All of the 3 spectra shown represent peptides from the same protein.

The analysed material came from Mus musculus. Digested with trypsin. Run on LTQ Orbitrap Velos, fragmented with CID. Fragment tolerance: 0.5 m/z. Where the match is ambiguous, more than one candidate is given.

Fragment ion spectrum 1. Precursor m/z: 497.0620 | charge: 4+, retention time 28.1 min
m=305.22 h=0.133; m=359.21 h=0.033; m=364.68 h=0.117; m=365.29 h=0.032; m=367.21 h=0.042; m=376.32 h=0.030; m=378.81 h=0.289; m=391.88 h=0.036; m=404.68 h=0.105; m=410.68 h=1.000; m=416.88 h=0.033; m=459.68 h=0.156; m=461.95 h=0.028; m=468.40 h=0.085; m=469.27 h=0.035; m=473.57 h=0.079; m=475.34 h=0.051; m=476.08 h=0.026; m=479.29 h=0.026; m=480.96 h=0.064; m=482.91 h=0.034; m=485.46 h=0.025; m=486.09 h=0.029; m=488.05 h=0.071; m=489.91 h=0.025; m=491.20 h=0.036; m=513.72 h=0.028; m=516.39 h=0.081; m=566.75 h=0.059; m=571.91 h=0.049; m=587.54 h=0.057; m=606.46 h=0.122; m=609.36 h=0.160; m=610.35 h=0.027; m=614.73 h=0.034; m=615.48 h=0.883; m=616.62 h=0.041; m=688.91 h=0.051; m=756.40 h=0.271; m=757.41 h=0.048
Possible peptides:
1. [TMT6plex]-EHLFPTAQVK[TMT6plex]K[TMT6plex], probability 99%
Peaks accounted for: 410.68 (y7^3+) | 615.48 (y7^2+) | 378.81 (b4^2+) | 756.40 (b4) | 609.36 (b3) | 459.68 (y8^3+) | 305.22 (b3^2+) | 606.46 (y7-H2O^2+) | 468.40 (a2) | 516.39 (y5^2+) | 688.91 (y8^2+) | 757.41 (b4 isotope) | 376.32 (y1) | 610.35 (b3 isotope)

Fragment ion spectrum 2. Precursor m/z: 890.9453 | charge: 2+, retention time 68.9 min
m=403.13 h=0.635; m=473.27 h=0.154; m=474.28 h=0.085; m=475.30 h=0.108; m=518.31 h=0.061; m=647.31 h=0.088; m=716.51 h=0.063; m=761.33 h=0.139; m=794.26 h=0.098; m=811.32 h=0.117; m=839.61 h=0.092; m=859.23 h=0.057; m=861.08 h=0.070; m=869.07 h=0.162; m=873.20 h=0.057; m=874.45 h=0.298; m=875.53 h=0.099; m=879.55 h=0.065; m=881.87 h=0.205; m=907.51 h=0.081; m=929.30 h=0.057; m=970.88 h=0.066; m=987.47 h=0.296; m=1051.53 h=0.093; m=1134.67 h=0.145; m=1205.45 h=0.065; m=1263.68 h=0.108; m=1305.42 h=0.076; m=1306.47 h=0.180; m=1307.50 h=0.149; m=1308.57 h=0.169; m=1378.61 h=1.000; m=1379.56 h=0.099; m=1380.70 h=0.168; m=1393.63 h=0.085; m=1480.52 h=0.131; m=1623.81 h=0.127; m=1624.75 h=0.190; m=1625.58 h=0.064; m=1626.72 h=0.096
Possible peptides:
1. [TMT6plex]-ASSTANLIFEDC[Nethylmaleimide]R, probability 99%
Peaks accounted for: 1378.61 (b11) | 403.13 (y2) | 874.45 (b7) | 987.47 (b8) | 881.87 (p-H2O^2+) | 1306.47 (y10) | 1307.50 (y10 isotope) | 1134.67 (b9 or y8) | 761.33 (b6) | 1480.52 (y12) | 1263.68 (b10) | 475.30 (b3) | 1379.56 (b11 isotope) | 875.53 (b7 isotope) | 794.26 (y5) | 647.31 (b5 or y4) | 1393.63 (y11) | 907.51 (y6) | 1205.45 (y9) | 518.31 (y3)

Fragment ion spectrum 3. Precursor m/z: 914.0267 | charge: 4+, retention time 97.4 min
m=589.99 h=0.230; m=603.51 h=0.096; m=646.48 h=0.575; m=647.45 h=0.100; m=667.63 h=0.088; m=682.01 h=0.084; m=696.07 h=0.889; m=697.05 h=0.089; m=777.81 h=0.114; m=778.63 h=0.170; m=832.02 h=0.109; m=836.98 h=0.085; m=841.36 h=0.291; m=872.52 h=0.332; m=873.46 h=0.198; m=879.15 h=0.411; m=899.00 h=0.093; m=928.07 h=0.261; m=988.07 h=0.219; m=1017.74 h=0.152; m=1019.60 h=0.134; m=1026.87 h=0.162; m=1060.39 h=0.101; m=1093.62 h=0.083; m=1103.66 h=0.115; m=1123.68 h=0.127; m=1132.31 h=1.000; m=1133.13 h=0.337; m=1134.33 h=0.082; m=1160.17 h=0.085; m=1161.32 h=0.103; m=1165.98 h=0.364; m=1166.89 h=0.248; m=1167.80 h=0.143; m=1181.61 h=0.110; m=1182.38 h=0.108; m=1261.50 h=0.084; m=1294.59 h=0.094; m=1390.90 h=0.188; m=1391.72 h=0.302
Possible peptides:
1. [TMT6plex]-DFAEK[TMT6plex]ELVPIAAQLDREHLFPTAQVK[TMT6plex], probability 99%
Peaks accounted for: 1132.31 (y18^2+) | 696.07 (b8^2+) | 646.48 (b7^2+) | 879.15 (b19^3+) | 872.52 (y6) | 1391.72 (b20^2+) | 841.36 (b18^3+) | 589.99 (b6^2+) | 988.07 (y22^3+ or b22-H2O^3+) | 873.46 (y6 isotope) | 1390.90 (b8) | 1026.87 (y16^2+) | 1017.74 (b23^3+) | 1019.60 (y7) | 1181.61 (y19^2+) | 1060.39 (b24^3+) | 603.51 (y3) | 1261.50 (b18^2+)

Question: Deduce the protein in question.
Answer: Short-chain specific acyl-CoA dehydrogenase, mitochondrial (Acads, Q07417).

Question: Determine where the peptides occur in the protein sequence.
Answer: DFAEKELVPIAAQLDREHLFPTAQVK (47-72), EHLFPTAQVKK (63-73), ASSTANLIFEDCR (235-247).

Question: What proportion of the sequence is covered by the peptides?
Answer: The sequence coverage is 40 of 412 residues, equal to 10%.